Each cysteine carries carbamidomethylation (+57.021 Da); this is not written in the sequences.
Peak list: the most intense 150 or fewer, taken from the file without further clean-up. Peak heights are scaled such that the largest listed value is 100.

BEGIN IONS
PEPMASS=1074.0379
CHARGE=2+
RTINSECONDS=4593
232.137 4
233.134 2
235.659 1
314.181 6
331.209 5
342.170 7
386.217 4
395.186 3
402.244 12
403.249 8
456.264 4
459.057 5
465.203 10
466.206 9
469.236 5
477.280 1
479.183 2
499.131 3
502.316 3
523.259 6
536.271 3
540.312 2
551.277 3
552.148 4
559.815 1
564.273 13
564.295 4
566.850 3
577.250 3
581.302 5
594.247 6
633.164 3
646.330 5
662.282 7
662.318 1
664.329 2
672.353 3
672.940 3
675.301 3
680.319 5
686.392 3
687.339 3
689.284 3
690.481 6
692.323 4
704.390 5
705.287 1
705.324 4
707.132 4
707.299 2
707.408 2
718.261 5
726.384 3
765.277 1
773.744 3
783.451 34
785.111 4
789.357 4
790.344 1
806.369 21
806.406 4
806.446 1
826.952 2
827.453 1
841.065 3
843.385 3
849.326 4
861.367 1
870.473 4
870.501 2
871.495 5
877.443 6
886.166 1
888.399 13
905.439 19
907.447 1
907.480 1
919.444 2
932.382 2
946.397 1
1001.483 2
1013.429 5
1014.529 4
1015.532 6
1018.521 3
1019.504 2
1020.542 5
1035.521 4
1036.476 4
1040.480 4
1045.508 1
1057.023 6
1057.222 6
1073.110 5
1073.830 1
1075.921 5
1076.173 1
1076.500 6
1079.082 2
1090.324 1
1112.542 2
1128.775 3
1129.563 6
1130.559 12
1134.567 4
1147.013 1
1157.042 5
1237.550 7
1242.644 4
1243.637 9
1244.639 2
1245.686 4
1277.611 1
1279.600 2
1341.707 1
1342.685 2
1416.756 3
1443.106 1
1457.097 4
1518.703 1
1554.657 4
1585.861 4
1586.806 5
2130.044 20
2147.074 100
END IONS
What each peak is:
- 232.137: y2
- 331.209: y3
- 402.244: y4
- 686.392: y7
- 783.451: y8
- 870.473: y9
- 1014.529: y11
- 1129.563: y12
- 1242.644: y13
- 1341.707: y14
- 465.203: b4
- 564.273: b5
- 692.323: b6
- 806.369: b7
- 905.439: b8
- 1018.521: b9
- 1277.611: b12
- 314.181: y3-NH3
- 1112.542: y12-NH3
- 675.301: b6-NH3
- 789.357: b7-NH3
- 888.399: b8-NH3
- 1001.483: b9-NH3
- 536.271: a5
- 664.329: a6
- 877.443: a8
- 2147.074: parent
Likeliest peptide: VSDYVQNVIDGSSPANVAVGR, 99%
Calculated monoisotopic mass: 2146.0655 Da | Mass error: -2.0 ppm | Bonds covered: 13 of 20 | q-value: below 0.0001 | Protein match: Eukaryotic translation initiation factor 3 subunit F (eif3f, O43060) | Location: 230-250 | Taxon: Schizosaccharomyces pombe | Neutral mass: 2146.061 Da | Residues the ladder does not order: V1-Y4, G11-S12, A15-V17, G20-R21

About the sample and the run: Source species: Schizosaccharomyces pombe 927. Experimental condition: material: mitochondria; extract: anti-cMyc immunoprecipitate. Digestion protease: trypsin. The spectra were recorded on timsTOF Pro.